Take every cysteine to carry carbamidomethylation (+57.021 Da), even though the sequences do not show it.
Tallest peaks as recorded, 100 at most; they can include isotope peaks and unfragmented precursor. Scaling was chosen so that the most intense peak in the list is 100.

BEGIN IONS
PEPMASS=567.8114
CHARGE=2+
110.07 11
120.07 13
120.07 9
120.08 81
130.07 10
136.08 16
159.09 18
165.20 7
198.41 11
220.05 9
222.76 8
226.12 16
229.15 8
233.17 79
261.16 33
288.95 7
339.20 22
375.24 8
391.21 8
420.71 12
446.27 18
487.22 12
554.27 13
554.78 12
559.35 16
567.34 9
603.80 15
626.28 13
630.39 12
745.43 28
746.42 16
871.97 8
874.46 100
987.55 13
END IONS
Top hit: FLEDAIAVTR
Confidence: confident, 99%
Mods: none
Chemical formula: C51H83N13O16
Precursor mass error: +0.2 ppm
Share of listed intensity explained: 60%
Cleavages seen: 7 of 9
From protein: Putative ATP-dependent RNA helicase DHX57 (DHX57, Q6P158)
Location: 731-740
Neutral mass: 1133.608 Da
Residues whose order the peaks leave open: V8-R10
What each peak is: y3 = 375.24, y4 = 446.27, y5 = 559.35, y6 = 630.39, y7 = 745.43, y8 = 874.46, y9 = 987.55, b2 = 261.16, b4-H2O = 487.22, a2 = 233.17, imm F = 120.08

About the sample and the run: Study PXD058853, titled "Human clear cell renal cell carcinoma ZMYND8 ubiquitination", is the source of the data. Organism(s): Homo sapiens. The sample: strain: HEK293T; material: cell lysate immunoprecipitate; genotype: overexpression of tagged ZMYND8, ubiquitin and SPOP. Digest: trypsin. These spectra were measured on LTQ Orbitrap Elite. These are deconvoluted peaks, so an ion of higher charge, the precursor included, can appear at its 1+ m/z.